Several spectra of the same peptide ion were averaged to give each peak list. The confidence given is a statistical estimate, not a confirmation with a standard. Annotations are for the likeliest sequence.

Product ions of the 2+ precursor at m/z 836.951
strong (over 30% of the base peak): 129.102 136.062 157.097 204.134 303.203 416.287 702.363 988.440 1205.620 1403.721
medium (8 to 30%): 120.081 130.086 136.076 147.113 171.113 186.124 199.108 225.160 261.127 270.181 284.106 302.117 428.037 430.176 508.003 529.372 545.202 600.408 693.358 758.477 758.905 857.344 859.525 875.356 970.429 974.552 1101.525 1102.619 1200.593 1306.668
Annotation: y2 at 204.134, y3 at 303.203, y1-H2O at 129.102, y4 at 416.287, y9 at 859.525, y10 at 974.552, y8 at 758.477, y1 at 147.113, IVG internal at 270.181, y2-H2O at 186.124, y11 at 1102.619, y5 at 529.372, y6 at 600.408, y1-NH3 at 130.086
Call: VLPTC[+57.0215]QDTGTAIIVGK (prob. 99%)
Modified residues: carbamidomethylation on C5
Molecular formula: C72H125N19O24S
Residues the ladder does not order: V1-C5, G9-T10

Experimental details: The sample was taken from Escherichia coli. Ions fragmented via HCD.